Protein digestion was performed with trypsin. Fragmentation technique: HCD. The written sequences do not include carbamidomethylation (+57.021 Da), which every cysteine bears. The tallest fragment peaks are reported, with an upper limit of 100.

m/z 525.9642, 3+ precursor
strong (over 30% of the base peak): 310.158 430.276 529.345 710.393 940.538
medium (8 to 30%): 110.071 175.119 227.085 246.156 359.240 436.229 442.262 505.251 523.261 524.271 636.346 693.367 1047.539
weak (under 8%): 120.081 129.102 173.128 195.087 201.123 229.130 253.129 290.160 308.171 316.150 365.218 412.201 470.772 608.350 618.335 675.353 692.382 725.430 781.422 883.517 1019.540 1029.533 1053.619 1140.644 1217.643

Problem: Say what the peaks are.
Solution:
y4: 430.276
y5: 529.345
y7: 940.538
y2: 246.156
y3: 359.240
b5: 523.261
y1: 175.119
b7: 693.367
b5-H2O: 505.251
b4: 436.229
b8++: 524.271
immonium H: 110.071
b6: 636.346
y6++: 442.262
b8: 1047.539
b6-H2O: 618.335
b2: 195.087
y6: 883.517
b3: 308.171
y2-NH3: 229.130
internal GK(bio): 412.201
y7++: 470.772
a6: 608.350
b12-H2O++: 692.382
b7-H2O: 675.353
internal SL: 201.123
internal SL-CO: 173.128
b3-H2O: 290.160
b5-H2O++: 253.129
y8: 1053.619
b10: 1217.643
a8: 1019.540
y9: 1140.644
b8-H2O: 1029.533

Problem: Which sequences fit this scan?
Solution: HGLQSLGK(bio)VAIAR
Reliability: 90%